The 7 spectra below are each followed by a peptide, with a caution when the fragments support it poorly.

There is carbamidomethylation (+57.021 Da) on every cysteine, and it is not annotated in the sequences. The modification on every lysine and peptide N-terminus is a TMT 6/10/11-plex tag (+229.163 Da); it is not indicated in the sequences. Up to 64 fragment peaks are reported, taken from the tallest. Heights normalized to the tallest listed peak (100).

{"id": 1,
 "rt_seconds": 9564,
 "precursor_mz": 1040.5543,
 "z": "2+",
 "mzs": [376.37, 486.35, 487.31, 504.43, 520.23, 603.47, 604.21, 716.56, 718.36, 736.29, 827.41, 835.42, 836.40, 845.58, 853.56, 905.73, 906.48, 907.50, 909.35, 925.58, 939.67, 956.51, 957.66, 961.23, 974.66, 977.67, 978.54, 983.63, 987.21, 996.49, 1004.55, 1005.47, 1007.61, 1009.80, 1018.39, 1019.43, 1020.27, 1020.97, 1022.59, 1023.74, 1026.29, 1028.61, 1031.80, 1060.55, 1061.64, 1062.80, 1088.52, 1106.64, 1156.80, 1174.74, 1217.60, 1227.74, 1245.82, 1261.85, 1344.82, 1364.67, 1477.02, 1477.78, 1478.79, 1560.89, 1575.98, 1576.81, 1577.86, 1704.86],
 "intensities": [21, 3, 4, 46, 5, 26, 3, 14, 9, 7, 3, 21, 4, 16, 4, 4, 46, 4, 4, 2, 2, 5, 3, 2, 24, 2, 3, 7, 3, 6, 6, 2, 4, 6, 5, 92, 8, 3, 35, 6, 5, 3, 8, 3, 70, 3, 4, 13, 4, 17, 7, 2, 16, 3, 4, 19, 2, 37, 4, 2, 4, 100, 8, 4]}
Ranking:
#1 EDEIRESM[Oxidation]EIINK	uncertain, 55%
#2 other	uncertain, 45%
Precursor neutral mass: 2079.094 Da
Marked peaks: 376.37 (y1); 603.47 (y3); 716.56 (y4); 845.58 (y5); 1088.52 (b7); 1364.67 (b9); 1704.86 (b12); 974.66 (y6-H2O); 1061.64 (y7-H2O); 983.63 (b6-H2O); 1217.60 (b8-H2O); 1477.78 (b10 or y10); 1031.80 (prec-H2O++); 1062.80 (y7-H2O 13C)

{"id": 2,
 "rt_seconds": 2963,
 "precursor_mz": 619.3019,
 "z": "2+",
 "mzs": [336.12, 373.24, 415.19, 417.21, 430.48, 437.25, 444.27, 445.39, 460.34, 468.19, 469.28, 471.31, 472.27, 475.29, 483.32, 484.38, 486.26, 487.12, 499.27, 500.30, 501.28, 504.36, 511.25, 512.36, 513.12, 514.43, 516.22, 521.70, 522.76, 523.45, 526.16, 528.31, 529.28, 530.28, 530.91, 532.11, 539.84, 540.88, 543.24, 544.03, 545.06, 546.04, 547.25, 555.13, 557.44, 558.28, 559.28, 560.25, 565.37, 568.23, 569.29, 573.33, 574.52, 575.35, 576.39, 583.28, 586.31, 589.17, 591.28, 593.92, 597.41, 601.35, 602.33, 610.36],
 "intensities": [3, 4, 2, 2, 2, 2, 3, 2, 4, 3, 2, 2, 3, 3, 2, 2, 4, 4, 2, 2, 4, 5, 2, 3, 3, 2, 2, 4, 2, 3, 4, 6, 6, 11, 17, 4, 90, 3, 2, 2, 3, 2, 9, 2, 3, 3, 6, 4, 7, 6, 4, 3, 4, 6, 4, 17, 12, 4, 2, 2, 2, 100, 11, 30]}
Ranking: unassigned
Precursor neutral mass: 1236.589 Da

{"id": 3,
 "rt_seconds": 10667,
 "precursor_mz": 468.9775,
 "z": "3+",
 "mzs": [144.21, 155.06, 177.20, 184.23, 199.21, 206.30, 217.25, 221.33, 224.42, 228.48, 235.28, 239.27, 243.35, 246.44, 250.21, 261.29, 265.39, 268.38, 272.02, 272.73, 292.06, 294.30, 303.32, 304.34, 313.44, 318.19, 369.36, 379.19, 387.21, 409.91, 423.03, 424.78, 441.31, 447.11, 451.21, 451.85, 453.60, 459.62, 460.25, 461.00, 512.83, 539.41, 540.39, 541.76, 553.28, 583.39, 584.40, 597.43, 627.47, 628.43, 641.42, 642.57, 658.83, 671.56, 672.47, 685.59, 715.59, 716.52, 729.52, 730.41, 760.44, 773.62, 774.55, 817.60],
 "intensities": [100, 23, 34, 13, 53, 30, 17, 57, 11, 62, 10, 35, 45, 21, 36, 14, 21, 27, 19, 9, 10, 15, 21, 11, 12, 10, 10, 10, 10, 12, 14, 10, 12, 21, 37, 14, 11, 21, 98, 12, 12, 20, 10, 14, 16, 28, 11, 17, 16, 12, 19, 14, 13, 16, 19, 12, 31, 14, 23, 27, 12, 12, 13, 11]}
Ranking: no confident match
Precursor neutral mass: 1403.911 Da

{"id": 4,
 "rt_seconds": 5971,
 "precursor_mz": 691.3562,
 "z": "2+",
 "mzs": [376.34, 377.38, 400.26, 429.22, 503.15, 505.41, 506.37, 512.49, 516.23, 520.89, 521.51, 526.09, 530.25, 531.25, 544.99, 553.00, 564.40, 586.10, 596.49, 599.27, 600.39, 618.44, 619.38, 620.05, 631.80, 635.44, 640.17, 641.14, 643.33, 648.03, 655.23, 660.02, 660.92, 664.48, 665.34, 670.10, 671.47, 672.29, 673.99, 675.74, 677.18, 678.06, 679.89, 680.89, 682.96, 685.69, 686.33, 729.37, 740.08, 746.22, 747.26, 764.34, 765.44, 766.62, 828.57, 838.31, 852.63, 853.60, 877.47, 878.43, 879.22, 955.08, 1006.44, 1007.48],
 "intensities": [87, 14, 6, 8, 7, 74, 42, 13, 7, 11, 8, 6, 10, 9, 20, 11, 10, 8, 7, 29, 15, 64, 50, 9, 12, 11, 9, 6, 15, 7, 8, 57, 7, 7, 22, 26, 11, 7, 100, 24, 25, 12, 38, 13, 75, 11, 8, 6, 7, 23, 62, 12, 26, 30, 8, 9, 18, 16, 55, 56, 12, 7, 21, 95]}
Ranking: unknown
Precursor neutral mass: 1380.698 Da

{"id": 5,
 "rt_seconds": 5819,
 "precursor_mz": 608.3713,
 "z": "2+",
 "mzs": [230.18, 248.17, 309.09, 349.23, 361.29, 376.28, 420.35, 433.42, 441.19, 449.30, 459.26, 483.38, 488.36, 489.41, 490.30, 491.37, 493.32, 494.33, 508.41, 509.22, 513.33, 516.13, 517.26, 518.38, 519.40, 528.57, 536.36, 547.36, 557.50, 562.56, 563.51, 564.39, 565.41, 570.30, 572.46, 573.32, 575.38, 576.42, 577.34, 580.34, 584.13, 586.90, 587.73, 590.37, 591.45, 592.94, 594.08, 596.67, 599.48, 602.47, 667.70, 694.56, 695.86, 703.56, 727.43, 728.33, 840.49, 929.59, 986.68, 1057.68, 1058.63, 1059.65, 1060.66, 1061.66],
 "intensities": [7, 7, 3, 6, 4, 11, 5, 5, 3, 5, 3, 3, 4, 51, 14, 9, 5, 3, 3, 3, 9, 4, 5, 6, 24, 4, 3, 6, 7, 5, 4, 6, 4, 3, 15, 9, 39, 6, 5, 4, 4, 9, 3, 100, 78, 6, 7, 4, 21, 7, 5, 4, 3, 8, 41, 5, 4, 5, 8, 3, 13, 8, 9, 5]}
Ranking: unassigned
Precursor neutral mass: 1214.728 Da

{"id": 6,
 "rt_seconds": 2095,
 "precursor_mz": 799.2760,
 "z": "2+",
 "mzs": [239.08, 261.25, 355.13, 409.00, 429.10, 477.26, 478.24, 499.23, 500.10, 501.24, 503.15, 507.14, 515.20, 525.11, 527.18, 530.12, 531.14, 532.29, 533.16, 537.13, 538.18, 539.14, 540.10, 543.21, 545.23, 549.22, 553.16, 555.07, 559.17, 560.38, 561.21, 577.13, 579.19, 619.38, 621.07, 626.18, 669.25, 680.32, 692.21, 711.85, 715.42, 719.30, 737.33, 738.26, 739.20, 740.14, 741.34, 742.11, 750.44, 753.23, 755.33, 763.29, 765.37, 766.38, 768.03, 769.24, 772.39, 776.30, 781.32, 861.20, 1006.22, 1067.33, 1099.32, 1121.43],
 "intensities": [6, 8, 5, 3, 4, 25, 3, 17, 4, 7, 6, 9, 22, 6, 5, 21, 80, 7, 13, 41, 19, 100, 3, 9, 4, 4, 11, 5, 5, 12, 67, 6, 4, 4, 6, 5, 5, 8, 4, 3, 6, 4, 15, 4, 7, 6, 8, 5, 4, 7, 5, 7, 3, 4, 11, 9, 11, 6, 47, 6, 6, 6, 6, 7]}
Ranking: unassigned
Precursor neutral mass: 1596.537 Da

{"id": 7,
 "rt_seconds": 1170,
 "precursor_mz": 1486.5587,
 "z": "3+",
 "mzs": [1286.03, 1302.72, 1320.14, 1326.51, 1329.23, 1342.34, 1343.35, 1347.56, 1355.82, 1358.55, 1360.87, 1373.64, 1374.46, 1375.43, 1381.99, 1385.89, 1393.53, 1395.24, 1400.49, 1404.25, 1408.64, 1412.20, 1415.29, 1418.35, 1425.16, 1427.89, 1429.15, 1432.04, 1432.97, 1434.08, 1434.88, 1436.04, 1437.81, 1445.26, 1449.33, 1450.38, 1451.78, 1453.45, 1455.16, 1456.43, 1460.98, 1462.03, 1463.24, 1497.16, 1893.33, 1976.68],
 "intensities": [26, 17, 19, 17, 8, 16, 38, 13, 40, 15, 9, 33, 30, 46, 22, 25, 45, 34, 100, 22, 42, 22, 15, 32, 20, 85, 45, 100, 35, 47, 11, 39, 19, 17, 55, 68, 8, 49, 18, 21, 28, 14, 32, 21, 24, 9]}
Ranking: no confident match
Precursor neutral mass: 4456.654 Da

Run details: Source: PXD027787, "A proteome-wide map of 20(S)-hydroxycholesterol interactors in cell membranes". Taxonomy: Mus musculus. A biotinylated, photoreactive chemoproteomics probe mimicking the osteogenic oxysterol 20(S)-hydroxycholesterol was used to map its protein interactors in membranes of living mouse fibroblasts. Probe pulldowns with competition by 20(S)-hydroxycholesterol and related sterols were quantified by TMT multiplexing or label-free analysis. Conditions of this sample: strain: NIH3T3; material: cell lysate; extract: biotinylated 20(S)-hydroxycholesterol probe pulldown; method: TMT6plex labelling, real-time search. The proteins had been digested by trypsin. The fragmentation method was CID. Low-resolution MS/MS; allow 0.5 m/z on fragment masses.